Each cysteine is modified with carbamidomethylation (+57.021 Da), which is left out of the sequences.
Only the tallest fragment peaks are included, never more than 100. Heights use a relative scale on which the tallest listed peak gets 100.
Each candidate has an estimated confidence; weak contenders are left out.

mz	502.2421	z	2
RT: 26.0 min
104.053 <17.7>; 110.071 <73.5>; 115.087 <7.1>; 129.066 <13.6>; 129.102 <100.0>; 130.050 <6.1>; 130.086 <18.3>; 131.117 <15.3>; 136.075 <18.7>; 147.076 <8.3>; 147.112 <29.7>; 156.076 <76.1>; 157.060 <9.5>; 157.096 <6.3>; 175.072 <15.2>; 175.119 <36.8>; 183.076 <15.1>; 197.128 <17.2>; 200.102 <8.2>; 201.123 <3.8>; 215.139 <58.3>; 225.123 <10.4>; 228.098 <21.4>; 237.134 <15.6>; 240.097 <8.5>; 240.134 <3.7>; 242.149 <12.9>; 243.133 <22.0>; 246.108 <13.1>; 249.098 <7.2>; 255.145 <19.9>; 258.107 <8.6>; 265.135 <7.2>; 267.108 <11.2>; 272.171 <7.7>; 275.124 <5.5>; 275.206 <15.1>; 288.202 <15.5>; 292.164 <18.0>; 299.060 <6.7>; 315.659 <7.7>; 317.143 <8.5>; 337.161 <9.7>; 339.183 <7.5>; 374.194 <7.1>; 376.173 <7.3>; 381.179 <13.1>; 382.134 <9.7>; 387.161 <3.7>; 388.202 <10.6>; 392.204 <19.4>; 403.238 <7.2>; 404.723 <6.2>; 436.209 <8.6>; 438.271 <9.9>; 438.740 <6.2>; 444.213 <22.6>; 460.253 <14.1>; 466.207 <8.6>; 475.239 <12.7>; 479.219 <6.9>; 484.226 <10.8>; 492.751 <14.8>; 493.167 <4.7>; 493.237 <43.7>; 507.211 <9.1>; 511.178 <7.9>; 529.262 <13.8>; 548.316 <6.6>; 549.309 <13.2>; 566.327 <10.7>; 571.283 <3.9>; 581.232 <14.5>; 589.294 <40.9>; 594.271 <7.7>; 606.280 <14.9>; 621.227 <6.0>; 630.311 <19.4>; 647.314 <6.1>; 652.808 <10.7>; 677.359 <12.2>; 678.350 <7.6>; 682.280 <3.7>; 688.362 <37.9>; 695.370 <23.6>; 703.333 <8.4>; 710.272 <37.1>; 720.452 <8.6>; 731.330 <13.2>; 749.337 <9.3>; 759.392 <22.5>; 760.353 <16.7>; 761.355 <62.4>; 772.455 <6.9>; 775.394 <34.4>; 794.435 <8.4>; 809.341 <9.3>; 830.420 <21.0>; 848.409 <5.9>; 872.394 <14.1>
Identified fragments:
| m/z | ion |
|---|---|
| 156.076 | y1+ +H |
| 255.145 | y2+ +V |
| 392.204 | y3+ +H |
| 529.262 | y4+ +H |
| 265.135 | y4++ |
| 630.311 | y5+ +T |
| 315.659 | y5++ |
| 761.355 | y6+ +M |
| 381.179 | y6++ |
| 243.133 | b2+ +EL |
| 749.337 | b6+ |
| 848.409 | b7+ +V |
| 237.134 | y2-H2O+ |
| 374.194 | y3-H2O+ |
| 225.123 | b2-H2O+ |
| 594.271 | b5-H2O+ |
| 731.330 | b6-H2O+ |
| 215.139 | a2+ |
| 493.237 | precursor-H2O++ |
| 376.173 | int(THH) |
| 475.239 | int(THHV) |
| 507.211 | int(MTHH) |
| 104.053 | M immonium |
| 110.071 | H immonium |
Best match: ELMTHHVH
Confidence: 0.99
Mods: none
Chemical formula: C43H66N14O12S
Monoisotopic mass: 1002.4705 Da
Precursor error: -0.9 ppm
Intensity explained: 34%
Protein match: ATP-dependent RNA helicase DDX18 (Ddx18, Q8K363)
Residues: 263-270
Species: Mus musculus
Precursor neutral mass: 1002.470 Da
Termini: one end was not made by the enzyme
Residues whose order the peaks leave open: E1-L2

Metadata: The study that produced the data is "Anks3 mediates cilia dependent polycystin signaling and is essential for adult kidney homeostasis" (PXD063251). Sample origin: Mus musculus. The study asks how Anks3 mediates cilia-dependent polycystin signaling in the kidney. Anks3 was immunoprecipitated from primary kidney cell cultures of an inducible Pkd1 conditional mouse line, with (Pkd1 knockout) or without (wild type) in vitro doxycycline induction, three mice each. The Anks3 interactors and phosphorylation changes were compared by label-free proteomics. Recorded for this sample: strain: Pkd1 flox/flox; Pax8rtTA; TetOCre; material: primary kidney cell culture; extract: anti-Anks3 immunoprecipitate, 75 kDa gel band. Digestion: trypsin. Measured on Q Exactive Plus.